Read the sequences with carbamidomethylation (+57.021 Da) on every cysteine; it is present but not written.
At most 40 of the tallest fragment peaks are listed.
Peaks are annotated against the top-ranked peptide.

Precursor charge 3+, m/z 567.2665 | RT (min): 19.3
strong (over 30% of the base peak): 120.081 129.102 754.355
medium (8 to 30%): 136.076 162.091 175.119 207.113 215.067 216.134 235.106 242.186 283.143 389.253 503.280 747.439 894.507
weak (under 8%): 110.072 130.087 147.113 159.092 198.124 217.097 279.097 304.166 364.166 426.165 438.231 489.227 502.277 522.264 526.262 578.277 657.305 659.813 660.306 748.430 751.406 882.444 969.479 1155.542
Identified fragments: 175.119 (y1) | 526.262 (y4) | 657.305 (y5) | 754.355 (y6) | 882.444 (y7) | 969.479 (y8) | 1155.542 (y10) | 578.277 (y10++) | 659.813 (y11++) | 235.106 (b2) | 217.097 (b2-H2O) | 364.166 (b3-H2O) | 207.113 (a2) | 198.124 (internal SK-H2O) | 216.134 (internal SK) | 279.097 (internal YD) | 426.165 (internal FYD) | 120.081 (Imm-F) | 136.076 (Imm-Y)
Proposed sequence: FSFYDASKPMYTSR
Match confidence: 0.99
Lower-ranked matches: none in contention
Modified residues: none
Calculated monoisotopic mass: 1698.7712 Da
Error: +3.8 ppm
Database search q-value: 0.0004
Measured neutral mass: 1698.778 Da
Order taken from the database: F1-S2, D5-A6, Y11-S13

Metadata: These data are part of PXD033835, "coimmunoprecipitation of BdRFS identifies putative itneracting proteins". The analysed material came from Brachypodium distachyon. Co-IP eluates run briefly on 12.5% SDS-PAGE, excised as single band, reduced, alkylated, in-gel trypsin digested; nanoLC on C18 PepMap 25 cm, 30 min gradient; Q Exactive HF-X top-15 DDA with HCD. Sample details: material: leaf; health: healthy; extract: co-immunoprecipitation eluate, in-gel trypsin digest. The proteins had been digested by trypsin. Fragmentation type: HCD.